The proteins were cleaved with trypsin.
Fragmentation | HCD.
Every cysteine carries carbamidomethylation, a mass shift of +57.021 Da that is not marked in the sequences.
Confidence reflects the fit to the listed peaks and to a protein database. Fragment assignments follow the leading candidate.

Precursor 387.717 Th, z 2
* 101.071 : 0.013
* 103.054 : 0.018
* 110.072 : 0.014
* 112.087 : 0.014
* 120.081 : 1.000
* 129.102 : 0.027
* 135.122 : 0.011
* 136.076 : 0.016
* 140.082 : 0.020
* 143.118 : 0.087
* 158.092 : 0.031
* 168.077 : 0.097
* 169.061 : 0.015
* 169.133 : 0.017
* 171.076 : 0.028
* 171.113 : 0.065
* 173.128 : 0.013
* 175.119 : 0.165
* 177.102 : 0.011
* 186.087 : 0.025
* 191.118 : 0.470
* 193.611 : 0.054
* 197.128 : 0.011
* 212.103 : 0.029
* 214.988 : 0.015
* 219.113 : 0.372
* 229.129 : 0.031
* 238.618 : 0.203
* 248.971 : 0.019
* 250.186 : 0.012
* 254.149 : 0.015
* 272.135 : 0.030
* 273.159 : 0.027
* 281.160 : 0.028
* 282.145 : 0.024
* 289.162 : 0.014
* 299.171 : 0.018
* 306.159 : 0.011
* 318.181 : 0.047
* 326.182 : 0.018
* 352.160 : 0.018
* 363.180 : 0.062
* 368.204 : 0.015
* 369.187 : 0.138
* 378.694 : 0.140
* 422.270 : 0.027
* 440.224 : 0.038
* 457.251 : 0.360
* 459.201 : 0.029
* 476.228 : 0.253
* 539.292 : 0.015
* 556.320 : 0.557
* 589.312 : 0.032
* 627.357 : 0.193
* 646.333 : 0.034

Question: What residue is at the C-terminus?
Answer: Arginine (R).

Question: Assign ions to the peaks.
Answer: [(120.081, "immonium F"), (556.320, "y(5)"), (191.118, "a(2)"), (219.113, "b(2)"), (457.251, "y(4)"), (627.357, "y(6)"), (175.119, "y(1)"), (369.187, "y(3)-NH3"), (143.118, "int AV-CO"), (171.113, "int AV"), (318.181, "b(3)"), (440.224, "y(4)-NH3"), (158.092, "y(1)-NH3"), (229.129, "y(4)(2+)"), (272.135, "y(2)-NH3"), (212.103, "int PN"), (368.204, "y(3)-H2O"), (539.292, "y(5)-NH3"), (112.087, "immonium R-NH3"), (289.162, "y(2)")]

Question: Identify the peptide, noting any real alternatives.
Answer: FAVAPNR
Match confidence: high